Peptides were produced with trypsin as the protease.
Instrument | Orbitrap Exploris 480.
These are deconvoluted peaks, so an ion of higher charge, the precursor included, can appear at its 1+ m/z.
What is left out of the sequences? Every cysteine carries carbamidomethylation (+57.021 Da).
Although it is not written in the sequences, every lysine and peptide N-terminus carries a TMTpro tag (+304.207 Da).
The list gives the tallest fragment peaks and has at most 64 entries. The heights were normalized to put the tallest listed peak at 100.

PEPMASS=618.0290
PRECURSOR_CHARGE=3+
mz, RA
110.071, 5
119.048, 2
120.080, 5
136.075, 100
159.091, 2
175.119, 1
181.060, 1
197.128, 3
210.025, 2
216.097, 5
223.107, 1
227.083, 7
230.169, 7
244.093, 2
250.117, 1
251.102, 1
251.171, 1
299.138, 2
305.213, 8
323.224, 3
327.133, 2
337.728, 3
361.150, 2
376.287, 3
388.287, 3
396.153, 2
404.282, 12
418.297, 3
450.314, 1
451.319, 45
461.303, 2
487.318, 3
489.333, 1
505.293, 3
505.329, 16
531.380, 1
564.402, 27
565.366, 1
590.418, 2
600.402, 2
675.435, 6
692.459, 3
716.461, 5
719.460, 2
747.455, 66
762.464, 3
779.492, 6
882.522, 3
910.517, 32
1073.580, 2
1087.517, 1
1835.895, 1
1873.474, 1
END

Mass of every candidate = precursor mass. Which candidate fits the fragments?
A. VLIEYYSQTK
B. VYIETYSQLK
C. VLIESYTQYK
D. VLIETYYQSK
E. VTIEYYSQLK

E
b and y ion matches: 2 for A, 7 for B, 2 for C, 2 for D and 9 for E.

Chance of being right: 99%
Fragment assignments: immonium Y at 136.075, internal SQ at 216.097, internal YS-CO at 223.107, internal YS at 251.102, internal YY-CO at 299.138, intact tag at 305.213, internal YY at 327.133, a_1 at 376.287, b_1 at 404.282, y_1 at 451.319, b_2-H2O at 487.318, b_2 at 505.329, y_2 at 564.402, a_3 at 590.418, b_3-H2O at 600.402, y_3-NH3 at 675.435, y_3 at 692.459, a_4 at 719.460, b_4 at 747.455, y_4-NH3 at 762.464, y_4 at 779.492, a_5 at 882.522, b_5 at 910.517, b_6 at 1073.580